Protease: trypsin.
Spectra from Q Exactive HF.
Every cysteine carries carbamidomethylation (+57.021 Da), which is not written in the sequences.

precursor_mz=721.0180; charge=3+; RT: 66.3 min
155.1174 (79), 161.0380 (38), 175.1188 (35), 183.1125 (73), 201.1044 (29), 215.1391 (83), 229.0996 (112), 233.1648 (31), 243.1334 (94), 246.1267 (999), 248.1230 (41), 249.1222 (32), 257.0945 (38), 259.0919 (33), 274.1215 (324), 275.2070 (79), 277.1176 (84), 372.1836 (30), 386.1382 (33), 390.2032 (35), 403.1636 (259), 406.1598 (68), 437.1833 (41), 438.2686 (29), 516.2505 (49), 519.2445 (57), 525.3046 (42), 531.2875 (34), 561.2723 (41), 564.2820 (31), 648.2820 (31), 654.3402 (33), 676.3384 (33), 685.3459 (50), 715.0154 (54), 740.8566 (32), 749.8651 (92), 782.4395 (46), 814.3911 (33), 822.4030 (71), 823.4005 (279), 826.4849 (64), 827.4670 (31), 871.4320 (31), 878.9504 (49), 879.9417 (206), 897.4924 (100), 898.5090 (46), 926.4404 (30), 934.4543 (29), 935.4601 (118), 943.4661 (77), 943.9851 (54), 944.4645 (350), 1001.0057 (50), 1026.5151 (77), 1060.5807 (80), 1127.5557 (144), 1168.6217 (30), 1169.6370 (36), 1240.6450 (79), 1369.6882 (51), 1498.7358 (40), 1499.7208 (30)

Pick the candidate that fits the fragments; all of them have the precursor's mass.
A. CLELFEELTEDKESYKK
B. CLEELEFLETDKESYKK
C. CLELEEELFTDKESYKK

Answer: A

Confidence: 99%
Fragment matches: 215.1391 [int. LT] | 243.1334 [int. LE] | 246.1267 [a2] | 249.1222 [int. FE-CO] | 259.0919 [int. EE] | 274.1215 [b2] | 275.2070 [y2] | 277.1176 [int. FE] | 390.2032 [int. ELF] | 403.1636 [b3] | 406.1598 [int. FEE] | 438.2686 [y3] | 516.2505 [b4] | 519.2445 [int. ELFE] | 525.3046 [y4] | 564.2820 [y9++] | 654.3402 [y5] | 676.3384 [y11-H2O++] | 685.3459 [y11++] | 715.0154 [p-H2O+++] | 740.8566 [y12-H2O++] | 749.8651 [y12++] | 782.4395 [y6] | 814.3911 [y13-H2O++] | 823.4005 [y13++] | 871.4320 [y14-NH3++] | 879.9417 [y14++] | 935.4601 [y15-H2O++] | 944.4645 [y15++] | 1001.0057 [y16++] | 1026.5151 [y8] | 1127.5557 [y9] | 1240.6450 [y10] | 1369.6882 [y11] | 1498.7358 [y12]